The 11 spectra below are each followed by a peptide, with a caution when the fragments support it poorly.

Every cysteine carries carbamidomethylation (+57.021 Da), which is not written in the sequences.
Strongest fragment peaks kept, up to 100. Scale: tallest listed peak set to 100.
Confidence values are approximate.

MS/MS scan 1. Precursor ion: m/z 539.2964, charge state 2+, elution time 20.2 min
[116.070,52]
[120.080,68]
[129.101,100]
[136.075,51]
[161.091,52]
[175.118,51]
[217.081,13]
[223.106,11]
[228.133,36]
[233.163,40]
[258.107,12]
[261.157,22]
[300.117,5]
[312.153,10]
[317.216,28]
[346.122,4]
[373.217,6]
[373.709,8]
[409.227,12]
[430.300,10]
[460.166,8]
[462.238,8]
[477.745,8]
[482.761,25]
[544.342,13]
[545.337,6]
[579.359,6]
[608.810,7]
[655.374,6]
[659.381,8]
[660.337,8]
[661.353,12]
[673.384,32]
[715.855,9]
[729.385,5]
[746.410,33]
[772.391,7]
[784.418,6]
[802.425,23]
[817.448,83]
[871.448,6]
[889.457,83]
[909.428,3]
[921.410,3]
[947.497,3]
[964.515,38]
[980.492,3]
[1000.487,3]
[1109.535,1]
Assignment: IFASNLKER
P(correct): 0.90
Modifications: none | Molecular formula: C48H80N14O14 | Precursor mass error: -18.2 ppm | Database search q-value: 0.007 | Protein: Bystin (BYSL, Q13895) | Location: 236-244 | Protein's organism: Homo sapiens
Marked peaks: 120.080 -> Imm-F, 175.118 -> y1, 233.163 -> a2, 261.157 -> b2, 373.709 -> y6++, 409.227 -> y7++, 482.761 -> y8++, 545.337 -> y4, 659.381 -> y5, 729.385 -> y6-NH3, 746.410 -> y6, 817.448 -> y7, 947.497 -> y8-NH3, 964.515 -> y8

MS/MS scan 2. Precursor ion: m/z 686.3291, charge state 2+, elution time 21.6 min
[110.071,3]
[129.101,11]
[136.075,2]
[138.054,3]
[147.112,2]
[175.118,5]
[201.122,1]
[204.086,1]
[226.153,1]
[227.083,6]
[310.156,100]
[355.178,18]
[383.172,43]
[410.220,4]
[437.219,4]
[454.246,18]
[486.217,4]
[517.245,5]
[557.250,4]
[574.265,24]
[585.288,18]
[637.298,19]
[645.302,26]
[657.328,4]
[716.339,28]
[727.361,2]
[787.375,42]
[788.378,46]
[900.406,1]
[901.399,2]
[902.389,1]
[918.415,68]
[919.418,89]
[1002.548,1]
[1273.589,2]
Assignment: no reliable match

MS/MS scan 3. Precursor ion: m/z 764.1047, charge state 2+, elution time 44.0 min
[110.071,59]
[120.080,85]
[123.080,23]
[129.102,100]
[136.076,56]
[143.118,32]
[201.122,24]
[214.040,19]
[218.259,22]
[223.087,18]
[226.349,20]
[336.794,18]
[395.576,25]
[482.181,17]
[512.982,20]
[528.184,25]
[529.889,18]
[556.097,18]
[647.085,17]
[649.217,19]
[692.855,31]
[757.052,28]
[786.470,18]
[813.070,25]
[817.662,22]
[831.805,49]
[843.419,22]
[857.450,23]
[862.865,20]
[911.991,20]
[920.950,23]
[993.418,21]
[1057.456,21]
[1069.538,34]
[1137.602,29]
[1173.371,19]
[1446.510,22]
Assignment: no confident match

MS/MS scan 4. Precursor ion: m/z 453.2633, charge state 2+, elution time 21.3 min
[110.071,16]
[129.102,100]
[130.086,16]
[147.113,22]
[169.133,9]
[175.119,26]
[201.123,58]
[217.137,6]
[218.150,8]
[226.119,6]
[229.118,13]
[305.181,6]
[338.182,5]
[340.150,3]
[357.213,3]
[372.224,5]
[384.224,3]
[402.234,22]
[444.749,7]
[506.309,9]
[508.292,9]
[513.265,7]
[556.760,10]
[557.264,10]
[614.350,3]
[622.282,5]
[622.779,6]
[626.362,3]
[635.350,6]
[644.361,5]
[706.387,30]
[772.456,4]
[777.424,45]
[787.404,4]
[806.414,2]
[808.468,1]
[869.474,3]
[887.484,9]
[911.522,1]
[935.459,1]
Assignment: KAAEAFLR
P(correct): 0.95
Modifications: none | Molecular formula: C41H68N12O11 | Precursor mass error: -1.1 ppm | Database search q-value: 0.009 | Protein: Ribosome biogenesis protein BMS1 homolog (BMS1, Q14692) | Location: 674-681 | Protein's organism: Homo sapiens
Marked peaks: 175.119 -> y1, 444.749 -> prec-NH3++, 506.309 -> y4, 635.350 -> y5, 706.387 -> y6, 777.424 -> y7

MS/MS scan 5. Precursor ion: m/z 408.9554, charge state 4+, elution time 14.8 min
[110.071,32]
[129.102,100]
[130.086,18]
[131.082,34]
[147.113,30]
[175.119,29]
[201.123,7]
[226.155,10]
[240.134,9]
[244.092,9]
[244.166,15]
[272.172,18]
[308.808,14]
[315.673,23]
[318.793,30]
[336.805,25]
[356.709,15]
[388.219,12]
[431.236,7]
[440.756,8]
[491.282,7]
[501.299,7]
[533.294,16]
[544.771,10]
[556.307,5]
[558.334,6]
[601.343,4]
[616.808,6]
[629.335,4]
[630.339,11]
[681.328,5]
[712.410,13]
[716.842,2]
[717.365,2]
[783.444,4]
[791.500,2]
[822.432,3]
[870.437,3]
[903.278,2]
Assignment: TVAENSEKNKMEPR
P(correct): 0.80
Marked peaks: 175.119 -> y1, 201.123 -> b2, 244.166 -> a3, 272.172 -> y2, 616.808 -> b11++, 681.328 -> b12++, 716.842 -> y12++

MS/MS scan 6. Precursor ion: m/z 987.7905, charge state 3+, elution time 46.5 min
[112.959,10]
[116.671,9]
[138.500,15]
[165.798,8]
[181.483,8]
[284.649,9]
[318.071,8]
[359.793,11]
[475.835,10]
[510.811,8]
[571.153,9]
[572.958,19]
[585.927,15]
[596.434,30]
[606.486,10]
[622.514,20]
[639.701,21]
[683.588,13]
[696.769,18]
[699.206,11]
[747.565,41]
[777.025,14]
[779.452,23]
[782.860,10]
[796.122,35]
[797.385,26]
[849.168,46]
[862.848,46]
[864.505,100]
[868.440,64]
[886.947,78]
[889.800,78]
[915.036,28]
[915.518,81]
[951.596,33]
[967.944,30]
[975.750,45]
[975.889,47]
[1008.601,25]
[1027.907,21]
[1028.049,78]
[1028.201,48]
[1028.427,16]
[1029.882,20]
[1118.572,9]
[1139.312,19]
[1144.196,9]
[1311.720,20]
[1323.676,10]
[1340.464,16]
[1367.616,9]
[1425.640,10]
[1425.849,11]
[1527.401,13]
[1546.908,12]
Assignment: unknown

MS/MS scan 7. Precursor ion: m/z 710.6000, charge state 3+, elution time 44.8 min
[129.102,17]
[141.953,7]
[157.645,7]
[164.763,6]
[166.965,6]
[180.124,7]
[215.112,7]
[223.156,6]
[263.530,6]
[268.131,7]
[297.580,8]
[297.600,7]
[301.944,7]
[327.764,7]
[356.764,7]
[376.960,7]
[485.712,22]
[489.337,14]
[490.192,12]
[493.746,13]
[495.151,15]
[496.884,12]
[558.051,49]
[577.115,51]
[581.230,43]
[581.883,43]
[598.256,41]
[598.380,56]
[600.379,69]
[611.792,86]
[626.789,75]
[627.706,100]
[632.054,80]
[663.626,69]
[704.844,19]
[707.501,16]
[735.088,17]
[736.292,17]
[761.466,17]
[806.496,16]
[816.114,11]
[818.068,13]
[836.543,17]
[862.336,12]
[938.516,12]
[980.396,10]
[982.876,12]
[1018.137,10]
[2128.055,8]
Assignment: not identified

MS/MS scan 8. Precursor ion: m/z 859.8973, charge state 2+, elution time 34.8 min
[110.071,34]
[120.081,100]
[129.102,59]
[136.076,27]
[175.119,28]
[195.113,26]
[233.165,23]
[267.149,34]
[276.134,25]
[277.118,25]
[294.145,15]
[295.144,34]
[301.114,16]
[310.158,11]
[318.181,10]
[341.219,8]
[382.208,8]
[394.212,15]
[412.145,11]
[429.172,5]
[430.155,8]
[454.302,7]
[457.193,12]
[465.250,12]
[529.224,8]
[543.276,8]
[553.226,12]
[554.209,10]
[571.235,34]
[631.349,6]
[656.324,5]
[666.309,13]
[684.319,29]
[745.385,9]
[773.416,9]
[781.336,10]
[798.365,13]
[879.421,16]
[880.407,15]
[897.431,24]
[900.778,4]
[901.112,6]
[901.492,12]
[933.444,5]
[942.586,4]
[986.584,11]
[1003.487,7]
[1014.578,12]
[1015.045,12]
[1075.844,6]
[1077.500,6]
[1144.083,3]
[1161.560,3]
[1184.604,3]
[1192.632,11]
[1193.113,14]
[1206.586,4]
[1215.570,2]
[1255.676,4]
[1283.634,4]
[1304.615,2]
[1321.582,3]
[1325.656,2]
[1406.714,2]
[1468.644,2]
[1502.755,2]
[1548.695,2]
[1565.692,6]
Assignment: no confident match

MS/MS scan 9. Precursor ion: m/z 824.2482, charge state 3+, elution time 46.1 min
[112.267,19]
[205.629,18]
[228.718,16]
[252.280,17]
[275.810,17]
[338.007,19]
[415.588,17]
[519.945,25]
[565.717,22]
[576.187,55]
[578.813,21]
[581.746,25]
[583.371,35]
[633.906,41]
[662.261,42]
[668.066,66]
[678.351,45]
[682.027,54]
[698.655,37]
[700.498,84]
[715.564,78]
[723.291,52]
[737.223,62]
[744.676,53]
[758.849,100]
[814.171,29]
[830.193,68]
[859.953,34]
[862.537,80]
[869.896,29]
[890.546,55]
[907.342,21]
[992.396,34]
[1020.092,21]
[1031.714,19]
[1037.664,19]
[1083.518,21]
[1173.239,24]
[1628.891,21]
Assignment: unassigned

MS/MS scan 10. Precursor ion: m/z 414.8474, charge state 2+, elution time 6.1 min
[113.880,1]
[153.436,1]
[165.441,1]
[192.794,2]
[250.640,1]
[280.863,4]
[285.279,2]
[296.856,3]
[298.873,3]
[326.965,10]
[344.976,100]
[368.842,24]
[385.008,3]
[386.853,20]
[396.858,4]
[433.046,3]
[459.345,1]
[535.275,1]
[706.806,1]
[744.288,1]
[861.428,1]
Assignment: no reliable match

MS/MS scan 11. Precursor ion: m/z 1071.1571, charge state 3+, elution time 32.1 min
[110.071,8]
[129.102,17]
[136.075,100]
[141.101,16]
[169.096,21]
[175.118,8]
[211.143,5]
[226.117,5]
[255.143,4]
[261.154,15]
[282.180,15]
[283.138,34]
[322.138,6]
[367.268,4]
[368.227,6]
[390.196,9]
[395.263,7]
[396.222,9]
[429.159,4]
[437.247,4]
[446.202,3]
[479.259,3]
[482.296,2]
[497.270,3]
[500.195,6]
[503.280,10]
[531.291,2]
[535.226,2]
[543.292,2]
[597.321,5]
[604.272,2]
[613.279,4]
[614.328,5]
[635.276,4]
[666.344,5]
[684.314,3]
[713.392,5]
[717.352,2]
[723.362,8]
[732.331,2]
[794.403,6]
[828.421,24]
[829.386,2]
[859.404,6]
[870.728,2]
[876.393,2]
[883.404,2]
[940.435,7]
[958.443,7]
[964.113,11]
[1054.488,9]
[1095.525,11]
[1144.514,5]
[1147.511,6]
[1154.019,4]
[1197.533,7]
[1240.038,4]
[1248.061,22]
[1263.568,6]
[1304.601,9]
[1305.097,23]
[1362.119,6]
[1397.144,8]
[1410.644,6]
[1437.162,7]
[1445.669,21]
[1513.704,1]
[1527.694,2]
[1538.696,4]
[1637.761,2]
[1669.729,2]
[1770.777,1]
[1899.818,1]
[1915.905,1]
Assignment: no confident match

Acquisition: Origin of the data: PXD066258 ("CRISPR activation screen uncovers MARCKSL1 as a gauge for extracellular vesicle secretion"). Taxonomy: Homo sapiens. The study asks how cells balance plasma membrane budding and late endosome fusion in extracellular vesicle release, following up a CRISPRa screen that identified MARCKSL1 as a regulator of CD63 surface display. These runs are gel bands from TurboID proximity biotinylation pull-downs used to find MARCKSL1 interaction partners in human cells. TurboID streptavidin pull-down gel bands; reduction, alkylation, in-gel trypsin digestion. Protein digestion was performed with trypsin. Fragmentation was carried out by HCD.